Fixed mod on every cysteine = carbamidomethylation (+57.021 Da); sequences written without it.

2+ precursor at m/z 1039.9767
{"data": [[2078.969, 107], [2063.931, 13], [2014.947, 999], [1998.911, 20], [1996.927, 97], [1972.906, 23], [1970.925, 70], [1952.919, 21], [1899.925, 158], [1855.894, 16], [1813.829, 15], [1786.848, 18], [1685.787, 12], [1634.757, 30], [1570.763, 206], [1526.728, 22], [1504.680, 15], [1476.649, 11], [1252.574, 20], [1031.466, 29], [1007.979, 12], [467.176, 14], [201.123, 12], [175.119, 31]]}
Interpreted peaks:
175.119,y1
201.123,a2
467.176,b4
1031.466,prec-NH3++
1504.680,b14
Proposed sequence: DITDTSIGAYWTSAP[Oxidation]GMVR and a sodium ion in place of a proton (+21.982 Da), position not fixed by the fragments - long shot; DITDTSIGAYWTSAPGM[Oxidation]VR and a sodium ion in place of a proton (+21.982 Da), position not fixed by the fragments - long shot

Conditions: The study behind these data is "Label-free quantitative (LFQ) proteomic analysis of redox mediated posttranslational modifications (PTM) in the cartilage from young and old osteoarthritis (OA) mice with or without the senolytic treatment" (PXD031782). Origin (species): Mus musculus. The study asks whether intra-articular senolytic treatment (UBX0101, a p53/MDM2 interaction inhibitor) changes oxidative post-translational modifications (advanced glycation and lipoxidation end products) and protein abundance in knee joint cartilage of young and aged mice with surgically induced osteoarthritis. Young (10 week) and aged (19 month) male mice received anterior cruciate ligament transection and then vehicle or UBX0101 injections, and cartilage proteins were analysed by label-free proteomics. Conditions of this sample: strain: C57BL/6; material: knee joint cartilage; health: osteoarthritis (anterior cruciate ligament transection). Enzyme: trypsin. Spectra from Q Exactive HF.